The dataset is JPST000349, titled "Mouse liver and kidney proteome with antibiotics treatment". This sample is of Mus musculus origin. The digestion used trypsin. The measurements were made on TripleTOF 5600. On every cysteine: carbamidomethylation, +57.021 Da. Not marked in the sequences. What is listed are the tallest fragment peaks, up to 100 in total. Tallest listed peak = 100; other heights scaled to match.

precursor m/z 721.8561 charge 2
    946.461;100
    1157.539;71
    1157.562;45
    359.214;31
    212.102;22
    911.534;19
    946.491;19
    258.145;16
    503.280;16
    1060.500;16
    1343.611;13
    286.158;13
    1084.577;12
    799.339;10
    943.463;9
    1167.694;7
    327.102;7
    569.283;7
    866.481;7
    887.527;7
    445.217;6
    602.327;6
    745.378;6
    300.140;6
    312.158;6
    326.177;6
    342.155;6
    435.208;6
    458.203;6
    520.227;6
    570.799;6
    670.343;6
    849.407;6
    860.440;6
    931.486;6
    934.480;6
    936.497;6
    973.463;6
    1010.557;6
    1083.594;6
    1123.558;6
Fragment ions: {"y7": 849.407, "y8": 946.461, "y9": 1060.500, "y10": 1157.562, "y11": 1343.611, "b2": 286.158}
Potential peptides: {"VWPNPEVFDPSR": "90%"}
PTMs: none; Formula: C67H95N17O19; Theoretical neutral mass: 1441.6990 Da; Error: -0.9 ppm; Matched intensity: 33%; Backbone bonds with an ion: 5 of 11; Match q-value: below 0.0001; Stretches of unproven order: E6-R12